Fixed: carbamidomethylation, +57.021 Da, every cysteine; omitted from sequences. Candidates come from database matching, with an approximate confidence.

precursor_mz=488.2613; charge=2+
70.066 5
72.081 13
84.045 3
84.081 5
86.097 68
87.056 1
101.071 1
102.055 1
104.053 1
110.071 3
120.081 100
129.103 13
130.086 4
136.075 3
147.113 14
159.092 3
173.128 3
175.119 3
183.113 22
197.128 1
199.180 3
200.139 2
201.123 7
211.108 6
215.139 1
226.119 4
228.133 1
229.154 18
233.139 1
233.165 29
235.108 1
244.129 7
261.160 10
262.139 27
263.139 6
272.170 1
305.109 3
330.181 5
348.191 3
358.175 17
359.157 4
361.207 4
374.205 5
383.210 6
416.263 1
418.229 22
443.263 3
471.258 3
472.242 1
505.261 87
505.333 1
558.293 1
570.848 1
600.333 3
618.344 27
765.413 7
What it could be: {"[Gln->pyro-Glu]-QVFLSGVDK": "almost certain"}
Protein: ADP/ATP translocase (PSYICH_LOCUS1589, A0A9P0G7R3) | Residues: 98-106 | Stretches of unproven order: Q1-V2
Matched peaks:
mz,ion
72.081,Imm-V
84.045,a1
84.081,Imm-K-NH3
86.097,Imm-L/I
101.071,Imm-Q
120.081,Imm-F
129.103,y1-H2O
130.086,y1-NH3
147.113,y1
173.128,internal-LS-CO
183.113,a2
201.123,internal-LS
211.108,b2
233.165,internal-FL-CO
244.129,y2-H2O
261.160,internal-FL
262.139,y2
330.181,a3
348.191,internal-FLS
358.175,b3
359.157,internal-SGVD
361.207,y3
374.205,y7-H2O++
383.210,y7++
418.229,y4
443.263,a4
471.258,b4
505.261,y5
558.293,b5
600.333,y6-H2O
618.344,y6
765.413,y7

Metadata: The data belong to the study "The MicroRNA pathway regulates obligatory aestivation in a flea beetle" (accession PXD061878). The origin of the sample is Psylliodes chrysocephalus. Recorded for this sample: material: whole body, adult females (pool of 4). The proteins had been digested by trypsin. Acquisition details: instrument Q Exactive, fragmentation HCD.